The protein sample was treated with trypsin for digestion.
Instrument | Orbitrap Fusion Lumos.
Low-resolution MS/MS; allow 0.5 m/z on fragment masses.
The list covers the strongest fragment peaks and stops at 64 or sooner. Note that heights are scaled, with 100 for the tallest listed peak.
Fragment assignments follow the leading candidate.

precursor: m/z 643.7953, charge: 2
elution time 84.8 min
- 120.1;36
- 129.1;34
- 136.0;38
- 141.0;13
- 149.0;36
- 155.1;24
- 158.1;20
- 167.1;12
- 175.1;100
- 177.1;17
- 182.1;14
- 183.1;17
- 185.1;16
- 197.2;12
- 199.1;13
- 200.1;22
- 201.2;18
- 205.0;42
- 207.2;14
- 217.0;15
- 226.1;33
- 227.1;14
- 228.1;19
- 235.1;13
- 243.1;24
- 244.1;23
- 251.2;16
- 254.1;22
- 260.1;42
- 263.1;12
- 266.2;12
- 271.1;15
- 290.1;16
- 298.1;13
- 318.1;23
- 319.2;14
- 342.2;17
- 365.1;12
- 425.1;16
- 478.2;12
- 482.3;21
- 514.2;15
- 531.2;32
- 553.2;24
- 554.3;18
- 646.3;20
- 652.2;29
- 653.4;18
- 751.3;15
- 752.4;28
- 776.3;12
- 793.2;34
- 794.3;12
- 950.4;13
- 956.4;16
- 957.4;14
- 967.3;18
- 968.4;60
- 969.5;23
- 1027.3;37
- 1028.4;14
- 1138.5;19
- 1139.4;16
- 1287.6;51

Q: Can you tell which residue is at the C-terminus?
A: Arginine, R.

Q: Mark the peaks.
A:
  175.1 y1 +R
  290.1 y2 +D
  531.2 y4 +QL
  646.3 y5 +D
  793.2 y6 +F
  956.4 y7 +Y
  1027.3 y8 +A
  260.1 b2 +MQ
  158.1 y1-NH3
  776.3 y6-NH3
  1138.5 y9-NH3
  243.1 b2-NH3
  514.2 y4-NH3 or y8 2+
  120.1 F immonium
  136.0 Y immonium
  794.3 y6 isotope
  1028.4 y8 isotope
  1139.4 y9-NH3 isotope

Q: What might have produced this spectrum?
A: MQAYFDQLDR (high)

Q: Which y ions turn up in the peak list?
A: y1, y2, y4, y5, y6, y7 and y8.

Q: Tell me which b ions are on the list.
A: b2.